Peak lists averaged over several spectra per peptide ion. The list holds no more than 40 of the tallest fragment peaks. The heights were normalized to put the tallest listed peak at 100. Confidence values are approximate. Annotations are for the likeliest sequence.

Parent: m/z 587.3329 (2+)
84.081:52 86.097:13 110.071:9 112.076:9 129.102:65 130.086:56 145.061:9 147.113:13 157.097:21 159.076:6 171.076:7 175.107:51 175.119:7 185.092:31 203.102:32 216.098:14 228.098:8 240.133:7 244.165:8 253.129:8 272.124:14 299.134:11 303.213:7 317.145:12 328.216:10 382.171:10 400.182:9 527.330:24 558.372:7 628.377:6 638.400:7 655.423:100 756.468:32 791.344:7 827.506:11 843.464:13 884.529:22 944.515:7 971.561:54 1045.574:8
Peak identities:
84.081	K-NH3 immonium
86.097	L/I immonium
129.102	y1-H2O
130.086	y1-NH3
145.061	internal SG
147.113	y1
175.107	a2
185.092	b2-H2O
203.102	b2
216.098	internal SGA
240.133	internal PAA
272.124	b3-H2O
303.213	y2
317.145	internal TSGA
328.216	y6^2
400.182	b5-H2O
558.372	y5
638.400	y6-NH3
655.423	y6
756.468	y7
827.506	y8
884.529	y9
971.561	y10
Suggested sequence: TTSGATPAAIRK - very high
Modified residues: none | Formula: C49H88N16O17 | Monoisotopic mass: 1172.6513 Da | Intensity explained: 79% | Bonds covered: 8 of 11 | Order taken from the database: A8-I10

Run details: Taxonomy: Mus musculus. These are HCD spectra.